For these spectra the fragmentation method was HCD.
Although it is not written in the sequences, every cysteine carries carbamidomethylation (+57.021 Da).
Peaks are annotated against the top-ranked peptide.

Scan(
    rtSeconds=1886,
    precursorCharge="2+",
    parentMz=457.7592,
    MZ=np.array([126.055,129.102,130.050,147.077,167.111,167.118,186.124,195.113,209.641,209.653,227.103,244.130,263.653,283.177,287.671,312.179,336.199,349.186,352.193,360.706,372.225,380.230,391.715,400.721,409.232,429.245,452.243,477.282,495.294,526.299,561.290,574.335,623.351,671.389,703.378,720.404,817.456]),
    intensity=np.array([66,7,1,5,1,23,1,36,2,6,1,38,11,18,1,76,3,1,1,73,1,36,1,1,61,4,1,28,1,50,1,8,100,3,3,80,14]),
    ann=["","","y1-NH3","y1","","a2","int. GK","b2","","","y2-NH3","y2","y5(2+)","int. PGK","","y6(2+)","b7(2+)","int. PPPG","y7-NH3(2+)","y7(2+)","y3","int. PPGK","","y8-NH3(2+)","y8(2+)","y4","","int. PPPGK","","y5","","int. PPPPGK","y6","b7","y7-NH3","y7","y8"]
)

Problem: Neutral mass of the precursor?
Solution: In daltons, 913.504, from (m/z − 1.00728) × 2.

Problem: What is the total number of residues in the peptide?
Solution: The peptide is 9 residues long.

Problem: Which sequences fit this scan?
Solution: PPPPPGKPQ, 99%